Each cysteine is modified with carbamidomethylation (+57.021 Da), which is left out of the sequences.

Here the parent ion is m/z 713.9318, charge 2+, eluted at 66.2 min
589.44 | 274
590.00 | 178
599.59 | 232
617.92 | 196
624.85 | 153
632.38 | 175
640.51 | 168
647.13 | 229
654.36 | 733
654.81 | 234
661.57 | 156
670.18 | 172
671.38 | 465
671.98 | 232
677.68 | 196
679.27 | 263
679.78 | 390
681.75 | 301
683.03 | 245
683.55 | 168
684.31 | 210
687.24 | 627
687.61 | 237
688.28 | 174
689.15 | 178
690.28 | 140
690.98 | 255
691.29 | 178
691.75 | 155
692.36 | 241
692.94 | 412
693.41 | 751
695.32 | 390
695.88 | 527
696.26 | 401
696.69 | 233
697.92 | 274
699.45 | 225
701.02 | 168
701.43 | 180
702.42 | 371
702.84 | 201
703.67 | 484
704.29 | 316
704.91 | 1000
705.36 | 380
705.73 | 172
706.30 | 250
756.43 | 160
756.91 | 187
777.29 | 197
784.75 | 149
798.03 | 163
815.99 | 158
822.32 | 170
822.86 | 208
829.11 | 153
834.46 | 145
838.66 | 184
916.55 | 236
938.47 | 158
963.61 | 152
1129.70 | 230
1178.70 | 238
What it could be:
- SPIGITGVVLKLET 90%
Modifications: none; Molecular formula: C65H115N15O20; Theoretical neutral mass: 1425.8443 Da; Precursor error: +3.3 ppm; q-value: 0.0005; Observed mass: 1425.849 Da; Order not shown by the fragments: S1-I3, G4-V8, V9-L12
Peak identities:
654.36: b(13)++
702.42: y(6)+
704.91: p-H2O++
1129.70: y(11)+
1178.70: b(12)+

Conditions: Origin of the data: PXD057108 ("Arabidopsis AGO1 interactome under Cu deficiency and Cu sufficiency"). The sample material stems from Arabidopsis thaliana. The sample: strain: Col-0; material: seedlings; time: 12 days growth; extract: Strep-Tactin affinity purification of TST-AGO1 complexes. Proteins were subjected to digestion with trypsin. The mass spectrometer used was Orbitrap Fusion, with CID as the fragmentation method. Fragment tolerance: 0.5 m/z.